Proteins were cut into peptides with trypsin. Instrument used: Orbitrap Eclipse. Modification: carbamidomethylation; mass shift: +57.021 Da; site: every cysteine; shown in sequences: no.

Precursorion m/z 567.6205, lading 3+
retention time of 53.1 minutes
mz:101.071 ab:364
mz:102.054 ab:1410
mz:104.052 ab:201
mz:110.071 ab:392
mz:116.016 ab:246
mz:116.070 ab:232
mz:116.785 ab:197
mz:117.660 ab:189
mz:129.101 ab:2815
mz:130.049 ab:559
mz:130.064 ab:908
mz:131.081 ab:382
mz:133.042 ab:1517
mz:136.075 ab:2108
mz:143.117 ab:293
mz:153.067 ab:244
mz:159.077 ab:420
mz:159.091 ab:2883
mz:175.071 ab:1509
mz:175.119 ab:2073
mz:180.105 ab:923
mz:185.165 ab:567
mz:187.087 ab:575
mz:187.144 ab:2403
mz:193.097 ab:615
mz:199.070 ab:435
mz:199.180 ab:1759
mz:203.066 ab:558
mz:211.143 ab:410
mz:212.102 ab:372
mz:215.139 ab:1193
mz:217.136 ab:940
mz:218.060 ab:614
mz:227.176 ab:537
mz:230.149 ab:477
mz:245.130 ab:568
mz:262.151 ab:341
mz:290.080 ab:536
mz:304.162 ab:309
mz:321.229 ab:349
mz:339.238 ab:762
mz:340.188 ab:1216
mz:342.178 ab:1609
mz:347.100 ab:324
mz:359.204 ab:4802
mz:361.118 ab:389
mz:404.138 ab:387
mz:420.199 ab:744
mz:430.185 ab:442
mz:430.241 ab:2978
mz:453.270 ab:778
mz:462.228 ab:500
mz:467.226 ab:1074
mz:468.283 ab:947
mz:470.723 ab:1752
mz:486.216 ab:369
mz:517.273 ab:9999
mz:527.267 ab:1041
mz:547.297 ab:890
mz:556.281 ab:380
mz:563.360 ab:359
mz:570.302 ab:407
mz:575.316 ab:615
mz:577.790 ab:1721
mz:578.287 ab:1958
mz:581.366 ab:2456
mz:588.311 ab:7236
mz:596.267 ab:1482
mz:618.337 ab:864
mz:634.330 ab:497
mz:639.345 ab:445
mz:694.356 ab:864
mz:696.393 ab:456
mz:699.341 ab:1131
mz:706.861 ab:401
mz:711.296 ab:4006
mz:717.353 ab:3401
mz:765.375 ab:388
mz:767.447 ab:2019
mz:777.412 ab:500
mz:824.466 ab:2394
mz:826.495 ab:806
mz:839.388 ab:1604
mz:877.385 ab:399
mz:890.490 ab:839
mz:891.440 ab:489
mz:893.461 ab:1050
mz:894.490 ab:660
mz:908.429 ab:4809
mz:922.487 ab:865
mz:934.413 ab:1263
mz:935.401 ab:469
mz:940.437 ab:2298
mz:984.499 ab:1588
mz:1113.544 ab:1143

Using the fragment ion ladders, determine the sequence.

Precursor neutral mass is 1699.840 Da (m/z 567.6205, charge state 3+).

Starting from water plus a proton (19.018), the y series reads from the C-terminus:
y1 175.119: +156.101 = R
y2 262.151: +87.032 = S
y3 359.204: +97.053 = P
y4 430.241: +71.037 = A
y5 517.273: +87.032 = S
y6 588.311: +71.038 = A
y7 717.353: +129.042 = E
y8 877.385: +160.032 = C(+57.02)
y9 934.413: +57.028 = G
MH+ - last y ion: 766.43 = unidentified residues

Beginning at a proton (1.007), read the b ions from the N-terminus:
b ion 339.238: +338.231 = unidentified residues
b ion 468.283: +129.045 = E
b ion 581.366: +113.083 = L/I
b ion 767.447: +186.081 = W
b ion 824.466: +57.019 = G
b ion 984.499: +160.033 = C(+57.02)
b ion 1113.544: +129.045 = E

Result: (338.231 Da)ELWGCEASAPSR, incomplete where a mass is shown. Each L may be isoleucine.

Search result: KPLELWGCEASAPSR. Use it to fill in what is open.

- KPL: calculated 338.232, observed 338.231
Peptide mass: 1699.835 Da (calculated).

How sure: 99%
Fragment matches:
102.054: immonium E
131.081: internal-AS-28
133.042: immonium C(cam)
159.077: internal-AS
159.091: immonium W
175.119: y1
180.105: y3^2
211.143: internal-PL
218.060: internal-GC
262.151: y2
290.080: internal-CE
321.229: b3-18
339.238: b3
340.188: internal-PLE
342.178: y3-17
347.100: internal-GCE
359.204: y3
361.118: internal-CEA
404.138: internal-WGC
430.241: y4
453.270: internal-PLEL
468.283: b4
517.273: y5
563.360: b5-18
570.302: y6-18
581.366: b5
588.311: y6
699.341: y7-18
717.353: y7
767.447: b6
824.466: b7
877.385: y8
934.413: y9
984.499: b8
1113.544: b9